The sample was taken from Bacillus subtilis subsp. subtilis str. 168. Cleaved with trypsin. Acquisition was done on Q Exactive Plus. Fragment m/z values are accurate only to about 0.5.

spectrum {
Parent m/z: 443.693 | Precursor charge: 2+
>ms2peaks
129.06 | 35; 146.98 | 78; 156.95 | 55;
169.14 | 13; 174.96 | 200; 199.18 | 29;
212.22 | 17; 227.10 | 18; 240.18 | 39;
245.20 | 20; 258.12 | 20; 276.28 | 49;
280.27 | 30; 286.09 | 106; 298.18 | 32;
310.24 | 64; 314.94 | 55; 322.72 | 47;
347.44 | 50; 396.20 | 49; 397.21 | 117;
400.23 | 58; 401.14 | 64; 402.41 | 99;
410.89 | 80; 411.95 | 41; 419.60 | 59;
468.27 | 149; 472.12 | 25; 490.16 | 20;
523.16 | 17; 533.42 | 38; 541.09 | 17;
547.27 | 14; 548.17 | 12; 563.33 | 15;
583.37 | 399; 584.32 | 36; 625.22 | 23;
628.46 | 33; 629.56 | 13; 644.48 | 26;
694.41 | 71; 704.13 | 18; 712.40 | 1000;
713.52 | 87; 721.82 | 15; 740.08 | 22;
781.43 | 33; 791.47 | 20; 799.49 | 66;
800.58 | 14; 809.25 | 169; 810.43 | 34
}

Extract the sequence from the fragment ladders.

The neutral mass of the precursor (m/z 443.693, 2+) is 885.371 Da.

y ladder from the C-terminus, baseline water + proton = 19.018:
y2 310.24: +291.22 = a gap (could be K/Q + Y, in either order)
y3 397.21: +86.97 = S
y4 468.27: +71.06 = A
y5 583.37: +115.10 = D
y6 712.40: +129.03 = E
y7 799.49: +87.09 = S
From the last y ion to the whole peptide (MH+): 86.89 = S

Sequence with mass gaps: SSEDAS{291.22}.

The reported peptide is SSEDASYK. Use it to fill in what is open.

YK weighs 291.158, for the gap of 291.22.
Total: 885.372 Da calculated, 885.371 Da from the precursor.

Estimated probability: 99%
Fragment ions: b2 174.96, a3 276.28, b3-H2O 286.09, y2 310.24, y3 397.21, y7++ 400.23, b4-H2O 401.14, y4 468.27, b5-H2O 472.12, y5 583.37, y5 iso1 584.32, y6-H2O 694.41, y6 712.40, y6 iso1 713.52, y7-H2O 781.43, y7 799.49, y7 iso1 800.58